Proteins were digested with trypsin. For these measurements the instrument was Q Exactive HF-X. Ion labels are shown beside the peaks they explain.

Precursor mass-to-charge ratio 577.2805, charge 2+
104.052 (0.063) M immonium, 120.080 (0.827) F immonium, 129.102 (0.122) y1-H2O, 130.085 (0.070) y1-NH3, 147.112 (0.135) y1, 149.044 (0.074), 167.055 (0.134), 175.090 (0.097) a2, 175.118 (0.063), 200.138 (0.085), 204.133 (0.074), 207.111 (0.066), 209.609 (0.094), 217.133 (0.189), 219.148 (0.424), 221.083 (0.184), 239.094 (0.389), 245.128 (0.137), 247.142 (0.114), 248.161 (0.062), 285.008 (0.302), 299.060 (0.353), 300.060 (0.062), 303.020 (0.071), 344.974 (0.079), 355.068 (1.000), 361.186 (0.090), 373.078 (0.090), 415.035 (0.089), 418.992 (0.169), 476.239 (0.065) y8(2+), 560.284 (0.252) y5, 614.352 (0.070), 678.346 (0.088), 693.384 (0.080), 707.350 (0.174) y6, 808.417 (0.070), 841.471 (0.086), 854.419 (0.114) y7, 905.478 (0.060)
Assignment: MAPFFPQGMK
P(correct): 99%
Precursor error: +0.4 ppm; Cleavages seen: 5 of 9; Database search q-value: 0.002; Neutral mass: 1152.546 Da; Order taken from the database: M1-A2, P6-M9